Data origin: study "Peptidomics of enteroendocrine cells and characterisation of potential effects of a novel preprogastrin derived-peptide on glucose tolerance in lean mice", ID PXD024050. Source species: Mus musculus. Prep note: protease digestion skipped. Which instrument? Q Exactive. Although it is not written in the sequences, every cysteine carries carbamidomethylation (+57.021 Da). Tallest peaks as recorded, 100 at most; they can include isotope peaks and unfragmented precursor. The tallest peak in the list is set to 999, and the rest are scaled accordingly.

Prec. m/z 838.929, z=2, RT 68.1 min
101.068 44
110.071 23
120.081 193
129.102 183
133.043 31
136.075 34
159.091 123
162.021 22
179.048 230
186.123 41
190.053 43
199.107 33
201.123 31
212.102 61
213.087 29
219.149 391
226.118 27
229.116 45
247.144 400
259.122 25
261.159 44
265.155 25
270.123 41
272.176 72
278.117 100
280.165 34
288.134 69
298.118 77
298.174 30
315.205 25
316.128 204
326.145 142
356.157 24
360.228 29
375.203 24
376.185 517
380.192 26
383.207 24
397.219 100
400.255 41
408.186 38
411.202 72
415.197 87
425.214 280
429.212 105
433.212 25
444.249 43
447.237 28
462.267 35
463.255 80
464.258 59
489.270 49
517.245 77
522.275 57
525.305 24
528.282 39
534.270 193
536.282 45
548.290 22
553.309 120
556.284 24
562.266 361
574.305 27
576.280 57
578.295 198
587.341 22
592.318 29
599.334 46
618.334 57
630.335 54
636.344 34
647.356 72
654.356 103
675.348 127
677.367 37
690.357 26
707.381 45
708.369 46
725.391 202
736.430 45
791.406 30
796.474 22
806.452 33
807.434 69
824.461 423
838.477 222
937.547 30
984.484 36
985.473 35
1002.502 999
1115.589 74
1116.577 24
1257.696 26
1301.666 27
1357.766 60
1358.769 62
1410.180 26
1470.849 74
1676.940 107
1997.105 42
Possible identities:
1. FVEWIPNNVKTAVC: very strong
Mods: only the fixed ones
Explained intensity: 62%
Bond coverage: 9 of 13
Measured neutral mass: 1675.843 Da
Residues the ladder does not order: F1-V2, P6-N7, K10-A12
Labelled peaks:
m/z 120.081: Imm-F
m/z 133.043: Imm-C(cam)
m/z 159.091: Imm-W
m/z 179.048: y1
m/z 201.123: VE-CO internal
m/z 212.102: PN internal
m/z 219.149: a2
m/z 229.116: VE internal
m/z 247.144: b2
m/z 278.117: y2
m/z 288.134: EW-CO internal
m/z 298.118: EW-H2O internal
m/z 316.128: EW internal
m/z 326.145: PNN internal
m/z 376.185: b3
m/z 400.255: VKTA internal
m/z 411.202: EWI-H2O internal
m/z 415.197: VEW internal
m/z 425.214: PNNV internal
m/z 429.212: EWI internal
m/z 528.282: VEWI internal
m/z 534.270: a4
m/z 553.309: PNNVK internal
m/z 562.266: b4
m/z 578.295: y5
m/z 647.356: a5
m/z 654.356: PNNVKT internal
m/z 675.348: b5
m/z 677.367: y6
m/z 791.406: y7
m/z 984.484: y9-H2O
m/z 985.473: y9-NH3
m/z 1002.502: y9
m/z 1115.589: y10
m/z 1301.666: y11